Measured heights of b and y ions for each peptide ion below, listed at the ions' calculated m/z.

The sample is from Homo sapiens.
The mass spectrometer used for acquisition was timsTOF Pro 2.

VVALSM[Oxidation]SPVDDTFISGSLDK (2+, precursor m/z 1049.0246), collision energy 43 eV
270.18(54) "b3";
375.22(83) "y3";
383.27(17) "b4";
462.26(70) "y4";
470.30(32) "b5";
519.28(65) "y5";
606.31(52) "y6";
617.33(79) "b6";
704.36(100) "b7";
719.39(67) "y7";
866.46(73) "y8";
900.49(17) "b9";
967.51(65) "y9";
1082.54(16) "y10";
1130.54(65) "b11";
1296.63(40) "y12";
1393.68(87) "y13"

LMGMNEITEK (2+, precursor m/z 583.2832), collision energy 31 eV
245.13(11) "b2";
276.16(10) "y2";
302.15(8) "b3";
377.20(9) "y3";
433.19(9) "b4";
490.29(12) "y4";
619.33(21) "y5";
676.28(6) "b6";
733.37(6) "y6";
789.36(9) "b7";
864.41(8) "y7";
921.43(100) "y8";
1019.45(5) "b9";
1052.48(15) "y9"

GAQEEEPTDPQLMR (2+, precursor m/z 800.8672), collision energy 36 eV
257.12(24) "b3";
306.16(14) "y2";
386.17(28) "b4";
419.24(4) "y3";
515.21(45) "b5";
547.30(5) "y4";
644.25(100) "b6";
644.35(55) "y5";
741.30(3) "b7";
759.38(10) "y6";
842.35(16) "b8";
860.43(13) "y7";
957.38(19) "b9";
957.48(65) "y8";
1086.52(19) "y9";
1215.57(18) "y10";
1344.61(16) "y11";
1426.62(4) "b13"

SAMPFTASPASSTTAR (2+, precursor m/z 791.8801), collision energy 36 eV
290.12(52) "b3";
347.20(45) "y3";
387.17(18) "b4";
448.25(30) "y4";
534.24(19) "b5";
535.28(44) "y5";
622.32(55) "y6";
635.29(100) "b6";
693.35(27) "y7";
706.32(80) "b7";
790.41(74) "y8";
793.35(39) "b8";
877.44(100) "y9";
890.41(24) "b9";
948.47(28) "y10";
1048.48(16) "b11";
1049.52(43) "y11";
1135.51(39) "b12";
1196.59(18) "y12";
1293.64(63) "y13"

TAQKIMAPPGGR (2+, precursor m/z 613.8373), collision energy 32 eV
429.25(5) "b4";
483.27(50) "y5";
542.33(29) "b5";
554.30(17) "y6";
673.37(31) "b6";
685.35(100) "y7";
744.41(33) "b7";
798.43(52) "y8";
841.46(18) "b8";
926.52(21) "y9"

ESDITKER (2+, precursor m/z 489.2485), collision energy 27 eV
304.16(26) "y2";
432.26(30) "y3";
445.19(26) "b4";
533.30(100) "y4";
646.39(16) "y5";
761.42(34) "y6";
848.45(35) "y7"

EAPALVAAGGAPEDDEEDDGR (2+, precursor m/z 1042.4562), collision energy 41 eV
369.18(70) "b4";
581.33(69) "b6";
652.37(33) "b7";
837.45(100) "b10";
908.48(27) "b11";
1176.43(12) "y10";
1304.49(62) "y12";
1361.51(84) "y13";
1602.65(28) "y16"

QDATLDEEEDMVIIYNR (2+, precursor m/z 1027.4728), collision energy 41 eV
289.16(66) "y2";
315.13(53) "b3";
452.23(66) "y3";
529.26(57) "b5";
565.31(87) "y4";
644.29(69) "b6";
678.39(29) "y5";
773.33(51) "b7";
777.46(68) "y6";
902.37(100) "b8";
1023.53(15) "y8";
1031.42(74) "b9";
1152.57(15) "y9";
1281.61(32) "y10";
1489.64(37) "b13";
1525.68(57) "y12"

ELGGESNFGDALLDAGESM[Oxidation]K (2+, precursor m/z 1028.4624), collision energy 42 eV
486.22(71) "b5";
567.24(69) "y5";
573.25(73) "b6";
638.28(77) "y6";
687.29(60) "b7";
753.31(65) "y7";
834.36(51) "b8";
866.39(64) "y8";
979.48(69) "y9";
1006.41(100) "b10";
1050.51(68) "y10";
1077.45(15) "b11";
1222.56(73) "y12";
1303.62(37) "b13"

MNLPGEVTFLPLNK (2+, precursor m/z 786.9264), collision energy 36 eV
246.09(100) "b2";
261.16(77) "y2";
359.17(99) "b3";
456.23(37) "b4";
471.29(72) "y4";
513.25(8) "b5";
584.38(68) "y5";
642.29(33) "b6";
731.45(32) "y6";
741.36(42) "b7";
832.49(38) "y7";
842.41(17) "b8";
931.56(34) "y8";
989.48(43) "b9";
1060.60(76) "y9";
1102.56(43) "b10";
1117.63(16) "y10";
1214.68(48) "y11";
1327.76(8) "y12"